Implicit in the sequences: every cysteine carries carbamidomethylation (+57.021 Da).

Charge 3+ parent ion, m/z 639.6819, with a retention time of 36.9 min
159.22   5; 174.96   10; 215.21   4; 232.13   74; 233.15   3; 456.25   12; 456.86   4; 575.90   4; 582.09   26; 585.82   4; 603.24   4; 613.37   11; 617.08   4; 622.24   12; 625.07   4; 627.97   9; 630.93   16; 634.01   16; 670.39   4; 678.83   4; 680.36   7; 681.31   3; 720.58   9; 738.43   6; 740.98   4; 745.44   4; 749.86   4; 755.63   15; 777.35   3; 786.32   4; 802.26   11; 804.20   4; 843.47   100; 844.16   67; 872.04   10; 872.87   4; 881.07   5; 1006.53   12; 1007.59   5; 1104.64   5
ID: GTRYTVVNDRPVLVDGR (confidence 99%)
PTMs: none
Molecular formula: C82H137N27O26
Calculated monoisotopic mass: 1916.0228 Da
Error: +0.6 ppm
Matched intensity: 63%
Cleavages seen: 8 of 16
Species: Methylorubrum extorquens
Observed mass: 1916.024 Da
Fragment matches: b2 = 159.22, y1 = 174.96, y2-17 = 215.21, y2 = 232.13, y8(2+) = 456.25, b10(2+) = 582.09, precursor-18(3+) = 634.01, y13(2+) = 720.58, y7-17 = 738.43, y7 = 755.63, b14(2+) = 786.32, y14(2+) = 802.26, b15(2+) = 843.47, b16(2+) = 872.04, b9 = 1006.53, b9 isotope = 1007.59

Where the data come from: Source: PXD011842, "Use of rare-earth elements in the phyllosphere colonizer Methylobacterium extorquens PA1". Sampled organism(s): Methylorubrum extorquens PA1. Experimental condition: strain: PA1; material: bacterial cells; setting: in planta (Arabidopsis thaliana phyllosphere). The digest was prepared with trypsin. Acquired on Orbitrap Fusion with HCD. Low-resolution MS/MS; allow 0.5 m/z on fragment masses.